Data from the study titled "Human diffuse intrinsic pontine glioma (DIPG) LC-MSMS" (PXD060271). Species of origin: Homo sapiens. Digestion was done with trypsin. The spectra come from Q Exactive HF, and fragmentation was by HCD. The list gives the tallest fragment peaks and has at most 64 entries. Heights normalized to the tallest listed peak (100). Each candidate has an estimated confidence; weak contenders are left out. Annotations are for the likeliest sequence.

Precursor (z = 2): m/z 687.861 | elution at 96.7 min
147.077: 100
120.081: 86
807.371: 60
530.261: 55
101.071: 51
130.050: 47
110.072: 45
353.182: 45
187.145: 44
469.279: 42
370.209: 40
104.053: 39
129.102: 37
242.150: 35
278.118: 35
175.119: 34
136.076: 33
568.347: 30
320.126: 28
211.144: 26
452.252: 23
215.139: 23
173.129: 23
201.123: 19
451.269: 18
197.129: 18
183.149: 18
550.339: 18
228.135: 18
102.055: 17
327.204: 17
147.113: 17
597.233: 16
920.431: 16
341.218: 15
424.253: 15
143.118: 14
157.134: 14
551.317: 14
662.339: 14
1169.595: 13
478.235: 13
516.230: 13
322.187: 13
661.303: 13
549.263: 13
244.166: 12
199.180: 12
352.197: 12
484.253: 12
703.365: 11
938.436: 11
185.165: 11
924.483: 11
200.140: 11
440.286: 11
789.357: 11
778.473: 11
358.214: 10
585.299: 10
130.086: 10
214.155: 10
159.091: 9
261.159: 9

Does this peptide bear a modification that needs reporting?
No, there is none to report.

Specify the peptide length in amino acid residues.
12 residues in total.

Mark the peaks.
147.077 = y1 +Q, 278.118 = y2 +M, 597.233 = y5 +FGD, 807.371 = y7 +PL, 242.150 = b2 +QL, 370.209 = b3 +Q, 469.279 = b4 +V, 568.347 = b5 +V, 130.050 = y1-NH3, 789.357 = y7-H2O, 352.197 = b3-H2O, 353.182 = b3-NH3, 451.269 = b4-H2O, 452.252 = b4-NH3, 550.339 = b5-H2O, 551.317 = b5-NH3, 101.071 = a1, 214.155 = a2, 183.149 = internal-PL-CO, 197.129 = internal-VP, 200.140 = internal-QV-CO, 211.144 = internal-PL, 228.135 = internal-QV, 261.159 = internal-LF, 320.126 = internal-FGD, 327.204 = internal-QVV, 341.218 = internal-LQV, 358.214 = internal-PLF, 424.253 = internal-QVVP, 440.286 = internal-LQVV, 530.261 = internal-PLFGD, 661.303 = internal-PLFGDM, 104.053 = imm M, 120.081 = imm F

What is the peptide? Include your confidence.
  QLQVVPLFGDMQ (prob. 0.99)

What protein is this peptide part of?
Cytoplasmic FMR1-interacting protein 1 (CYFIP1, Q7L576), residues 301 to 312 (other genes whose proteins hold it: 1).